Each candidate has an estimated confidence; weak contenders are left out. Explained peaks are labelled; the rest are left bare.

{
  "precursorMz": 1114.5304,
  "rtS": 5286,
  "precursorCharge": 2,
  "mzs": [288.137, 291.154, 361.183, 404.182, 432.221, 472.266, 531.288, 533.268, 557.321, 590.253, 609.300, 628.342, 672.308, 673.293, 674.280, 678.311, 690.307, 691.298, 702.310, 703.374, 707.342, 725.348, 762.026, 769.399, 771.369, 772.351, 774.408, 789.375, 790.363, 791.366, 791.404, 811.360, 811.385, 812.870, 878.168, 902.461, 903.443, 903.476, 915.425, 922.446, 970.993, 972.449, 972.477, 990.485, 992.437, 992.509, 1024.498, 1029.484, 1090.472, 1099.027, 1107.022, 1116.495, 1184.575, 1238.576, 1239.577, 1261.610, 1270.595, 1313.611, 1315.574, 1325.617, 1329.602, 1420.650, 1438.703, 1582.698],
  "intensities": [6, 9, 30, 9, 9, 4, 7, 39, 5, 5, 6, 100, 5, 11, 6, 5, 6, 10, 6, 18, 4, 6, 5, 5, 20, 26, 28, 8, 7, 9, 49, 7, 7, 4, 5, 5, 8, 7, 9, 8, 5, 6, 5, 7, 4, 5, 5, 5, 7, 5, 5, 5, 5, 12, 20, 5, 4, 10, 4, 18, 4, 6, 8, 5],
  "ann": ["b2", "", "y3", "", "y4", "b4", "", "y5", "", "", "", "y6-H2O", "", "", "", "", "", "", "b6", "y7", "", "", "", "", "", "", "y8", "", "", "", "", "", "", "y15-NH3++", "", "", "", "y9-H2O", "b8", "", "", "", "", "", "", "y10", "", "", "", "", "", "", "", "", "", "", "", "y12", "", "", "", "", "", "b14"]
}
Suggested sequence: IC[+71.0371]ALDDNVC[+71.0371]M[+15.9949]AFAGLTADAR
Assignment confidence: strong, 90%
Modifications: propionamide on C2, propionamide on C9 and oxidation on M10 | Molecular formula: C92H150N26O32S3 | Theoretical neutral mass: 2227.0072 Da | From protein: Proteasome subunit alpha type-7 (PSMA7, O14818) | Position in protein: 62-81 | Precursor neutral mass: 2227.046 Da | Order not fixed by the main ion series: I1-C2, A3-L4, N7-V8, C9-M10, A11-F12, D18-R20
Probable co-eluting peptide: DLYANNVLSGGTTMYPGIADR, charge 2, m/z 1114.53; its peaks: y5 531.288, y7 791.404, y8 922.446, b9 990.485, y13 1325.617, y14 1438.703

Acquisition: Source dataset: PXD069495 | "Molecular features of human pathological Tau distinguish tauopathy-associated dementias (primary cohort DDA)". Sample from Homo sapiens. Experimental condition: material: cerebral cortex; clinical group: Alzheimer disease; extract: sarkosyl-insoluble fraction. The proteins had been digested by trypsin. The mass spectrometer used for acquisition was timsTOF Pro.